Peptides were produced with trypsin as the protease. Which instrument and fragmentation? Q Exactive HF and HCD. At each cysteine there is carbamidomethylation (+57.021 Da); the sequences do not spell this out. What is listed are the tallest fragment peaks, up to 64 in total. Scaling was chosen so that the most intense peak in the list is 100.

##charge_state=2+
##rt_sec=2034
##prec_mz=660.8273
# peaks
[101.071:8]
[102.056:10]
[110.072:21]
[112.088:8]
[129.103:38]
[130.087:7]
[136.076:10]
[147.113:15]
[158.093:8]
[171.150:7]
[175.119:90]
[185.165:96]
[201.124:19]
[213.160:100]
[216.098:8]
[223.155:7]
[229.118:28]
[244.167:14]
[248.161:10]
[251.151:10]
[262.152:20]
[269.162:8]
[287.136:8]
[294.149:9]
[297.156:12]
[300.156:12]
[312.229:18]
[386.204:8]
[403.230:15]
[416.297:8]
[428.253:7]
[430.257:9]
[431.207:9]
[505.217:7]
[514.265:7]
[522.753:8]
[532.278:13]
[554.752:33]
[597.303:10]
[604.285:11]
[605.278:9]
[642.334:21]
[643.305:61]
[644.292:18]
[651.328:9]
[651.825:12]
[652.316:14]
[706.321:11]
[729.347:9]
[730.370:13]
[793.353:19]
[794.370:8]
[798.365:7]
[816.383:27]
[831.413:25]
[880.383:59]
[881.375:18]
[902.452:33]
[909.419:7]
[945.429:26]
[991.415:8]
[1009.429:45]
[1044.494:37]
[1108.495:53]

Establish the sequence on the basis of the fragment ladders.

In neutral form, the 2+ precursor at m/z 660.8273 has a mass of 1319.640 Da.

From the C-terminus, the y series, with water plus one proton (19.018) as its origin:
y1 147.113: +128.095 = K
y2 294.149: +147.036 = M(+15.99)
y3 431.207: +137.058 = H
y5 605.278: +174.071 = possibly S + S
y6 706.321: +101.043 = T
y7 793.353: +87.032 = S
y8 880.383: +87.030 = S
y9 1009.429: +129.046 = E
y10 1108.495: +99.066 = V
Spacing between the final y ion and MH+: 212.15 = a gap, perhaps L/I + V

The b series is read from the N-terminus and starts from a proton (1.007):
b2 213.160: +212.153 = a gap, perhaps L/I + V
b3 312.229: +99.069 = V

Partial sequence: [gap 212.153]VESST[gap 174.071]HM(+15.99)K.

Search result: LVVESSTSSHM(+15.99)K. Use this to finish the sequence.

212.153: LV, 212.152 by calculation
174.071: SS, 174.064 by calculation
Its calculated mass is 1319.639 Da, and the precursor gives 1319.640.

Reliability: confident
Marked peaks:
  147.113 y(1)+
  294.149 y(2)+
  431.207 y(3)+
  605.278 y(5)+
  706.321 y(6)+
  793.353 y(7)+
  880.383 y(8)+
  1009.429 y(9)+
  505.217 y(9)++
  1108.495 y(10)+
  554.752 y(10)++
  604.285 y(11)++
  213.160 b(2)+
  312.229 b(3)+
  129.103 y(1)-H2O+
  130.087 y(1)-NH3+
  816.383 y(8)-CH4SO+
  945.429 y(9)-CH4SO+
  991.415 y(9)-H2O+
  1044.494 y(10)-CH4SO+
  522.753 y(10)-CH4SO++
  185.165 a(2)+
  651.825 p-H2O++
  652.316 p-NH3++
  201.124 int(VE-CO)
  229.118 int(VE)
  102.056 imm(E)
  110.072 imm(H)